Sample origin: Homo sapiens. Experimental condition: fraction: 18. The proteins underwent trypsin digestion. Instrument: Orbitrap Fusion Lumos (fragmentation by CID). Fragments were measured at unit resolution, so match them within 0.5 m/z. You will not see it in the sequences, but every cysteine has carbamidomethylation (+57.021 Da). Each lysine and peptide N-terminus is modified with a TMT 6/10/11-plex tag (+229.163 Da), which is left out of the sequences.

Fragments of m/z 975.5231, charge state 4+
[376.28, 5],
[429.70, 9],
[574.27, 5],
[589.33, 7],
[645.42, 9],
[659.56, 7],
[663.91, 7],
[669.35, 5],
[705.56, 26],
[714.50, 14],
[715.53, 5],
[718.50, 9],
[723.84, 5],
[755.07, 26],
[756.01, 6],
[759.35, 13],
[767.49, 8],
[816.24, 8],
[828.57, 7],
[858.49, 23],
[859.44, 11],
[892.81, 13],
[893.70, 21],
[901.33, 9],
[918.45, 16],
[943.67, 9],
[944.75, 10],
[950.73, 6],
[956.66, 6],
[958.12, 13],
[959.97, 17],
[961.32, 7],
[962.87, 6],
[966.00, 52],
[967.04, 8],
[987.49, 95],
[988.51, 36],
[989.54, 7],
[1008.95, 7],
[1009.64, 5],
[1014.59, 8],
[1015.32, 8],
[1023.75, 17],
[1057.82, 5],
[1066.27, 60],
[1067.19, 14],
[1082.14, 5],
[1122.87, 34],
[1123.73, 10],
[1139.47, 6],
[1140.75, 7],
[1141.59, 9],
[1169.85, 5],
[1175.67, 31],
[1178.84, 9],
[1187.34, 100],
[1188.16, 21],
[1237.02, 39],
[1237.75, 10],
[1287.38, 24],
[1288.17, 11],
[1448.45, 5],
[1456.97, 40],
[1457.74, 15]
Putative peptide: ACIANVEPNQTVEINEQEALEEKLENVK
Probability: 99%
Modifications: only the fixed ones | Chemical formula: C159[13C]12H283N40[15N]3O57S | Calculated mass: 3898.0602 Da | Precursor error: +0.8 ppm | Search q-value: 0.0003 | Protein match: Centromere protein O (CENPO, Q9BU64) | Protein positions: 75-102 | Organism: Homo sapiens | Residues whose order the peaks leave open: A1-I3, P8-N9, N15-E16, Q17-E18, A19-L20, E22-L24, N26-V27
Peak labels:
mz,ion
376.28,y1+
429.70,b6++
574.27,b3+
589.33,y3+
645.42,b4+
659.56,y7++
714.50,b11++
718.50,y4+
723.84,y8++
759.35,b5+
816.24,y10++
858.49,b6+
859.44,b6+ isotope
901.33,y19+++
944.75,y12++
987.49,b7+
988.51,b7+ isotope
1014.59,y22+++
1066.27,y14++
1122.87,y15++
1187.34,y16++
1237.02,y17++
1287.38,y18++
1456.97,y21++